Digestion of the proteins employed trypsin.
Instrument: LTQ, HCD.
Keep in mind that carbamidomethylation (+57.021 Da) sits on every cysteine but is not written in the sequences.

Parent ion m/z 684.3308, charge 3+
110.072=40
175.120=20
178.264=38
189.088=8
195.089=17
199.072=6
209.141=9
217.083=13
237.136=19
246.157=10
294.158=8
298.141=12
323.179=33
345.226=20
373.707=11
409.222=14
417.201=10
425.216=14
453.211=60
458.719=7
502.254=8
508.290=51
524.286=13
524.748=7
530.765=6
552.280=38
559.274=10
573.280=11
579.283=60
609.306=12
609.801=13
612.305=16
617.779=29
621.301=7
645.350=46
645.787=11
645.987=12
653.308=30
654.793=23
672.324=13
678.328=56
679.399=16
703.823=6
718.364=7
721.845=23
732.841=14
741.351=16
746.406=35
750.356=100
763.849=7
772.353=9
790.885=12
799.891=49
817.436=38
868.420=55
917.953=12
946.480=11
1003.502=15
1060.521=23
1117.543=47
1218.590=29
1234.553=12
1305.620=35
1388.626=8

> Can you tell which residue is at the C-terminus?
R (arginine).

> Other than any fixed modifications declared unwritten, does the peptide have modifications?
Yes. Reportable: deamidation on N1.

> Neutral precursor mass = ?
The calculation (m/z − 1.00728) × 3 returns 2049.971 Da.

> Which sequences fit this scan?
N(+0.98)TVHVGHSTGGGEATHYVAR
Match confidence: 98%

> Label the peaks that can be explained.
- 750.356: y15^2
- 453.211: b4
- 579.283: y17^3
- 678.328: p-H2O^3
- 868.420: y17^2
- 508.290: y4
- 799.891: y16^2
- 1117.543: y11
- 645.350: y5
- 110.072: imm(H)
- 552.280: b5
- 817.436: y7
- 1305.620: y13
- 746.406: y6
- 323.179: y5^2
- 617.779: b13^2
- 1218.590: y12
- 721.845: y14^2
- 1060.521: y10
- 175.120: y1
- 345.226: y3
- 237.136: internal VH
- 195.089: internal GH
- 741.351: y15-H2O^2
- 612.305: y18^3
- 1003.502: y9
- 409.222: y7^2
- 425.216: a4
- 609.801: y12^2
- 524.286: a5
- 217.083: b2
- 917.953: y18^2
- 609.306: b6
- 790.885: y16-H2O^2
- 298.141: b3-H2O
- 1234.553: b13
- 645.987: y19^3
- 946.480: y8
- 373.707: y6^2
- 417.201: b8^2
- 559.274: y11^2
- 246.157: y2
- 772.353: b16^2
- 209.141: internal VH-CO
- 189.088: a2
- 502.254: y9^2
- 1388.626: b15-H2O
- 294.158: internal HVG
- 524.748: b11^2
- 458.719: b9-H2O^2
- 199.072: b2-H2O
- 530.765: y10^2
- 703.823: b15^2